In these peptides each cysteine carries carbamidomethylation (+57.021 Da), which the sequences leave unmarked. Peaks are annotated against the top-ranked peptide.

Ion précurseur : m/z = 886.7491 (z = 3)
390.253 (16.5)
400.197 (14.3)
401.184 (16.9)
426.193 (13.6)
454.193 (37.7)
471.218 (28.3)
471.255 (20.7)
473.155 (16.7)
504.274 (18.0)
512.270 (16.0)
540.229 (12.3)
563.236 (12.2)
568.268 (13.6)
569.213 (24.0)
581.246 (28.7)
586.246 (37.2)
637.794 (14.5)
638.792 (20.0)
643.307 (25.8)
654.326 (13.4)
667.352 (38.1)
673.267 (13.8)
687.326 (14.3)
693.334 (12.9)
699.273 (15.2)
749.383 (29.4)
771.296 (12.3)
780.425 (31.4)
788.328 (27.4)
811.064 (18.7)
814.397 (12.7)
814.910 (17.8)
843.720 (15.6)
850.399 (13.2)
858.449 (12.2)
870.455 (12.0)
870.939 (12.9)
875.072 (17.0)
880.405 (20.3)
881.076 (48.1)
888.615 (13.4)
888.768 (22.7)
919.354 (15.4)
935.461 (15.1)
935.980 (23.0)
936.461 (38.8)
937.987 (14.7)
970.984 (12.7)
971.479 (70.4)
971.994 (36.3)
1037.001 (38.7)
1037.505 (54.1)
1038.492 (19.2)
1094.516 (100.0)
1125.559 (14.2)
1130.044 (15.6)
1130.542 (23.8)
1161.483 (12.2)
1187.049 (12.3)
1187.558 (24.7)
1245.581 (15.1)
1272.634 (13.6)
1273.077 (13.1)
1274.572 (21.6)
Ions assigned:
y5: 504.274
y6: 667.352
y7: 780.425
y11(2+): 643.307
y13(2+): 749.383
y15(2+): 870.455
y16(2+): 935.980
y17(2+): 971.479
y18(2+): 1037.001
y19(2+): 1094.516
y20(2+): 1130.044
y21(2+): 1187.049
y23(2+): 1273.077
b5: 471.218
b6: 586.246
b8: 788.328
b9: 919.354
b11: 1161.483
b12: 1274.572
b5-17: 454.193
b6-17: 569.213
b7-18: 699.273
b8-17: 771.296
p-17(3+): 881.076
y18(2+)+i: 1037.505
y20(2+)+i: 1130.542
y21(2+)+i: 1187.558
Possible peptides:
  LGDNADMAMIELVDFNEIYN[Deamidated]GGKK, probability 50%
  LGDNADMAMIELVDFNELYN[Deamidated]GGKK, probability 45%

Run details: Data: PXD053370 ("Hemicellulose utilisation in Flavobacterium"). Origin (species): Flavobacterium sp. F52. Sample conditions: strain: DSM2064 (UW101); material: whole cells; medium: minimal A medium with glucose. The peptides result from digestion with trypsin. Mass spectrometer used: Orbitrap Fusion.